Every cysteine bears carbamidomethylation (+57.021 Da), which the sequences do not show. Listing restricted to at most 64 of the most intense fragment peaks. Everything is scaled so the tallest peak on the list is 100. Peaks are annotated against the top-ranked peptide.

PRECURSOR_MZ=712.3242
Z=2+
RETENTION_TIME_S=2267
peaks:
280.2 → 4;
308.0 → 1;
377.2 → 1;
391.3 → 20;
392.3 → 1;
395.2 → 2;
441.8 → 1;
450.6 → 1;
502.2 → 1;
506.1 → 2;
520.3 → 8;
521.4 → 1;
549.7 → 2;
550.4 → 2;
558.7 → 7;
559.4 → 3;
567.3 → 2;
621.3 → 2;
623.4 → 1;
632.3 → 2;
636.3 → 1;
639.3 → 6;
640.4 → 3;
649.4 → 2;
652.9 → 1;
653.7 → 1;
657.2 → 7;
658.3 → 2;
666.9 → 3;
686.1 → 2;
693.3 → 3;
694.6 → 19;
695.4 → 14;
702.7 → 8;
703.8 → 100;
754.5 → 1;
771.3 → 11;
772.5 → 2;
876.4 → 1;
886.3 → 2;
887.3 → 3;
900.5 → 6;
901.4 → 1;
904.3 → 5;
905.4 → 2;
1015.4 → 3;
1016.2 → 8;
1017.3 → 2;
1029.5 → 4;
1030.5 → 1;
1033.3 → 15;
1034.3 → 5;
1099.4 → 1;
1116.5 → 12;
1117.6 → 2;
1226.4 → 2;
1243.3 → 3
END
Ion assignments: 391.3 = y3+ | 520.3 = y4+ | 657.2 = y5+ | 771.3 = y6+ | 900.5 = y7+ | 1029.5 = y8+ | 1116.5 = y9+ | 558.7 = y9++ | 632.3 = y10++ | 904.3 = b7+ | 1033.3 = b8+ | 1243.3 = b10+ | 639.3 = y5-H2O+ | 549.7 = y9-H2O++ | 887.3 = b7-NH3+ | 1015.4 = b8-H2O+ | 1016.2 = b8-NH3+ | 280.2 = a2+ | 392.3 = y3+ iso1 | 521.4 = y4+ iso1 | 640.4 = y5-H2O+ iso1 | 658.3 = y5+ iso1 | 772.5 = y6+ iso1 | 901.4 = y7+ iso1 | 905.4 = b7+ iso1 | 1017.3 = b8-NH3+ iso1 | 1030.5 = y8+ iso1 | 1034.3 = b8+ iso1 | 1117.6 = y9+ iso1
Match: CFSEENHEPLR(+6), 0.99
Theoretical neutral mass: 1422.6293 Da
Explained intensity: 45%
Backbone bonds with an ion: 9 of 10
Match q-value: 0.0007
Organism: Mus musculus
Measured neutral mass: 1422.634 Da

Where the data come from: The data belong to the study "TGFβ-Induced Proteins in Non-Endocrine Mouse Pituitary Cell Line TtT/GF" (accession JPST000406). Sample source (organism): Mus musculus. The sample: strain: TtT/GF; material: cultured cells; silac mix: vehicle (light) and SB431542 TGFβ receptor I inhibitor (heavy); fraction: fraction 5. The digesting enzyme was trypsin. The instrument in this experiment was LTQ Orbitrap. MS2 resolution: low (0.5 m/z tolerance).